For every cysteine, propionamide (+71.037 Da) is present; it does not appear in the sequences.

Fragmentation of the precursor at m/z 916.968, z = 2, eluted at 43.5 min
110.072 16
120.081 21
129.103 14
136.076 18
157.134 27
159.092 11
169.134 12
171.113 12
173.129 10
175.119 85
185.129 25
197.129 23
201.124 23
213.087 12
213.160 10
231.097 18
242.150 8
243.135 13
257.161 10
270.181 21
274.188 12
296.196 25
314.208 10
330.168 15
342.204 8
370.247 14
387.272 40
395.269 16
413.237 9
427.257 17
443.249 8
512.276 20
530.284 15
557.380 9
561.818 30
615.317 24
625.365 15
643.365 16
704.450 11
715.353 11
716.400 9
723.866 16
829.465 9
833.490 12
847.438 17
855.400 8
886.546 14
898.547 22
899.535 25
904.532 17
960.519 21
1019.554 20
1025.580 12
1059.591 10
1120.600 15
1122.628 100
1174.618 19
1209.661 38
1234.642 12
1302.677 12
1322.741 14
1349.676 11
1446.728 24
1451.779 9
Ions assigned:
| m/z | ion |
|---|---|
| 120.08 | immonium F |
| 157.13 | a2 |
| 175.12 | y1 |
| 185.13 | b2 |
| 257.16 | y2-NH3 |
| 274.19 | y2 |
| 370.25 | y3-NH3 |
| 387.27 | y3 |
| 557.38 | y5 |
| 704.45 | y6 |
| 715.35 | y13-NH3^2+ |
| 723.87 | y13^2+ |
| 833.49 | y7 |
| 904.53 | y8 |
| 1019.55 | y9 |
| 1120.60 | y10 |
| 1234.64 | y11 |
| 1349.68 | y12 |
| 1446.73 | y13 |
Top hit: ALSDPDNTDAEFAVLVR, good, 90%
Modified residues: none
Matched intensity: 33%
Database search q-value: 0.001
Neutral mass: 1831.921 Da

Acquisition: Peptides were generated by digestion with trypsin. The instrument in this experiment was Q Exactive.